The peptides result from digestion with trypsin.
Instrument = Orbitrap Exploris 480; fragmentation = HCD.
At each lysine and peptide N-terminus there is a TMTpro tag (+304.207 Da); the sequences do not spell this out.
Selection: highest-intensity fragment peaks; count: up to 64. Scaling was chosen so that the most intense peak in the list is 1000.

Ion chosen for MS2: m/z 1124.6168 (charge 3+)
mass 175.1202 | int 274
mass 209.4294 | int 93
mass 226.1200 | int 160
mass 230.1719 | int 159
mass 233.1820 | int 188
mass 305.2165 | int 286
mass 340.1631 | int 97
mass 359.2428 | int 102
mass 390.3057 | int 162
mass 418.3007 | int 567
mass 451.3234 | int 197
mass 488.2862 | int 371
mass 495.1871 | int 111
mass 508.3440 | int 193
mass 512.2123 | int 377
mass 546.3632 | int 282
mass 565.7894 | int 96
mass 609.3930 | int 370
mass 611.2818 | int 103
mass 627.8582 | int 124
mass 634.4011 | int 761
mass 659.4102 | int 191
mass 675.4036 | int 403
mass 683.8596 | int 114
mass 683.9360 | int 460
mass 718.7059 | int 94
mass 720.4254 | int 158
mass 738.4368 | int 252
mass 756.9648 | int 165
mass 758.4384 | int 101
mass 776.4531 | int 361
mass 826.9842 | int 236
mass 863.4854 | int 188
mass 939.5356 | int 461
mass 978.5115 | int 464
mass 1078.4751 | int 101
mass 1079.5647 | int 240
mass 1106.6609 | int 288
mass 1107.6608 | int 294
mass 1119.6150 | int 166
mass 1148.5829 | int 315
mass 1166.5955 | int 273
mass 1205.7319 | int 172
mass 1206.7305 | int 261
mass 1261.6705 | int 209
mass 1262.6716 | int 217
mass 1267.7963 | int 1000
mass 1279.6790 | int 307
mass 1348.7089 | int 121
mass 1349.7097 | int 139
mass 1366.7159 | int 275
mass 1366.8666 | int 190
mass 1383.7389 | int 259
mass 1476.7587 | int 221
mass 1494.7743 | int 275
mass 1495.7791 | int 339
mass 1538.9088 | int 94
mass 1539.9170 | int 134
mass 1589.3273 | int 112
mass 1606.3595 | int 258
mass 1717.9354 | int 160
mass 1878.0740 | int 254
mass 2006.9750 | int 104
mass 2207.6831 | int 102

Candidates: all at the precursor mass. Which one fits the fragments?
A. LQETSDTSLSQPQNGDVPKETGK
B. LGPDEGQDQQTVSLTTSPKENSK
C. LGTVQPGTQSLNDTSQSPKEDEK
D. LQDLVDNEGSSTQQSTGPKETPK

The peptide is LQETSDTSLSQPQNGDVPKETGK (A).

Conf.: high
Marked peaks: 451.3234 = y1 +K, 508.3440 = y2 +G, 609.3930 = y3 +T, 738.4368 = y4 +E, 1267.7963 = y6 +PK, 634.4011 = y6(2+), 1366.8666 = y7 +V, 683.9360 = y7(2+), 1538.9088 = y9 +GD, 826.9842 = y10(2+) +N, 1878.0740 = y12 +PQ, 939.5356 = y12(2+), 418.3007 = b1 +L, 546.3632 = b2 +Q, 675.4036 = b3 +E, 776.4531 = b4 +T, 863.4854 = b5 +S, 978.5115 = b6 +D, 1079.5647 = b7 +T, 1166.5955 = b8 +S, 1279.6790 = b9 +L, 1366.7159 = b10 +S, 1494.7743 = b11 +Q, 720.4254 = y4-H2O, 758.4384 = b4-H2O, 1148.5829 = b8-H2O, 1261.6705 = b9-H2O, 1348.7089 = b10-H2O, 1476.7587 = b11-H2O, 390.3057 = a1, 226.1200 = int. QP, 340.1631 = int. PQN, 512.2123 = int. PQNGD, 611.2818 = int. PQNGDV, 659.4102 = int. PKE, 305.2165 = cleaved tag, 1262.6716 = b9-H2O+i, 1349.7097 = b10-H2O+i, 1495.7791 = b11+i, 1539.9170 = y9+i